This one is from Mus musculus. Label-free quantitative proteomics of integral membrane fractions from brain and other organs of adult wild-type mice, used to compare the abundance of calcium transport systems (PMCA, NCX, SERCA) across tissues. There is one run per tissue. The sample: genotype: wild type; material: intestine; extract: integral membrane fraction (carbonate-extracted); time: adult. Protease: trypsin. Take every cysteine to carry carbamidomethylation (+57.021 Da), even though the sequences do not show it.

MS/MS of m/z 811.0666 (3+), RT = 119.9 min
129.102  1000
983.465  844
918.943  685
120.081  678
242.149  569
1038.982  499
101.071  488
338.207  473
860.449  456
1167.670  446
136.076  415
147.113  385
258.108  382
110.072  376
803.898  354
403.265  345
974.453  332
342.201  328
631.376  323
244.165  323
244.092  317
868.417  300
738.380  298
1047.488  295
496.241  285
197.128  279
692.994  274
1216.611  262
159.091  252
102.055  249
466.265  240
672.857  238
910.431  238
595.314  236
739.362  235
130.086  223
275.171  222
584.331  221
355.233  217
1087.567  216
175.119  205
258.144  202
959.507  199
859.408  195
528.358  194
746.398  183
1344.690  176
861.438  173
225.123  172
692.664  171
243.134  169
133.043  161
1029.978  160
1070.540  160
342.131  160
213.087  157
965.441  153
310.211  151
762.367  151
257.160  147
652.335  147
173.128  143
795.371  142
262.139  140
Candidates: {"[-17.0265]-QLLQETEMMKEQVNDLDKQK": 0.99}
Modifications: cyclisation to pyroglutamate on the N-terminus
Formula: C102H171N27O37S2
Precursor error: +0.4 ppm
Backbone bonds with an ion: 17 of 19
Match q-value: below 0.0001
Protein's organism: Mus musculus
Residues the ladder does not order: Q1-L2, L16-D17
Fragment matches: [(147.11, "y1"), (275.17, "y2"), (403.27, "y3"), (631.38, "y5"), (746.40, "y6"), (860.45, "y7"), (959.51, "y8"), (1087.57, "y9"), (1216.61, "y10"), (672.86, "y11++"), (738.38, "y12++"), (803.90, "y13++"), (868.42, "y14++"), (918.94, "y15++"), (983.47, "y16++"), (1047.49, "y17++"), (225.12, "b2"), (338.21, "b3"), (466.27, "b4"), (595.31, "b5"), (129.10, "y1-H2O"), (130.09, "y1-NH3"), (257.16, "y2-H2O"), (258.14, "y2-NH3"), (1070.54, "y9-NH3"), (859.41, "y14-H2O++"), (910.43, "y15-NH3++"), (974.45, "y16-H2O++"), (1038.98, "y17-NH3++"), (197.13, "a2"), (310.21, "a3"), (242.15, "int. LQ"), (258.11, "int. QE"), (355.23, "int. LLQ"), (101.07, "Imm-Q"), (102.06, "Imm-E")]